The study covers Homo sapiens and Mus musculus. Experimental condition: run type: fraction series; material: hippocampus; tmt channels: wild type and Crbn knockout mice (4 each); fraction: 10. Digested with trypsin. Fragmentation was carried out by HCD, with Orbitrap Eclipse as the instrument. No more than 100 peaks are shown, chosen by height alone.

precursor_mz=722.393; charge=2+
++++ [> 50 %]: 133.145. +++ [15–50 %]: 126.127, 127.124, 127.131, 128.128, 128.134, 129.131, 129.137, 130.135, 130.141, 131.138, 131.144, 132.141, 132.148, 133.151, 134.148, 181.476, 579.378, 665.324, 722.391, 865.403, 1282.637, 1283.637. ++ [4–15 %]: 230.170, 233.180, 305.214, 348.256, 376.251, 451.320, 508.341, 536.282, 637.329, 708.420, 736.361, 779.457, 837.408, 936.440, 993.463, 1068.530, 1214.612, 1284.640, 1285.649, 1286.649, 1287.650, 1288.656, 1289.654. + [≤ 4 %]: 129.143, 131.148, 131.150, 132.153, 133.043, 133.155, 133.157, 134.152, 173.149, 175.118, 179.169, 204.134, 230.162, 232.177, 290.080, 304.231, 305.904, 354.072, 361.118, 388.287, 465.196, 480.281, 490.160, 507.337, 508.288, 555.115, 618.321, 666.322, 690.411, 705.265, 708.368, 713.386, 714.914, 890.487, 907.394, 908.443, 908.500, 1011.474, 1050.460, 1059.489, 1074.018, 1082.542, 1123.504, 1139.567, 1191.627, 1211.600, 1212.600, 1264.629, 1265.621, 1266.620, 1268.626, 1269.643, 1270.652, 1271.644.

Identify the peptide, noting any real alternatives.
[+304.2071]-AC[+57.0215]EAEAGK[+304.2071]
Estimated confidence: 99%

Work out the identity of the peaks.
133.15 reporter, 134.15 reporter, 131.14 reporter, 132.15 reporter, 128.13 reporter, 132.14 reporter, 131.14 reporter, 133.15 reporter, 130.14 reporter, 129.14 reporter, 126.13 reporter, 129.13 reporter, 127.12 reporter, 128.13 reporter, 865.40 b5+, 130.14 reporter, 722.39 precursor++, 127.13 reporter, 665.32 b3+, 579.38 y3+, 508.34 y2+, 376.25 b1+, 736.36 b4+, 305.21 cleaved tag, 936.44 b6+, 708.42 y4+, 451.32 y1+, 779.46 y5+, 536.28 b2+, 348.26 a1+, 1068.53 y7+, 993.46 b7+, 637.33 a3+, 837.41 a5+, 908.50 y6+, 708.37 a4+, 290.08 internal-C[+57.0215]E, 361.12 internal-C[+57.0215]EA, 508.29 a2+, 908.44 a6+, 713.39 precursor-H2O++, 890.49 y6-H2O+, 490.16 internal-C[+57.0215]EAE, 690.41 y4-H2O+, 133.16 reporter, 132.15 reporter, 131.15 reporter, 133.04 imm C(cam), 134.15 reporter, 131.15 reporter, 129.14 reporter, 666.32 b3+ M+1, 133.16 reporter

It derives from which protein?
Formin-2 (Fmn2, Q9JL04, Mus musculus), residues 1445 to 1452.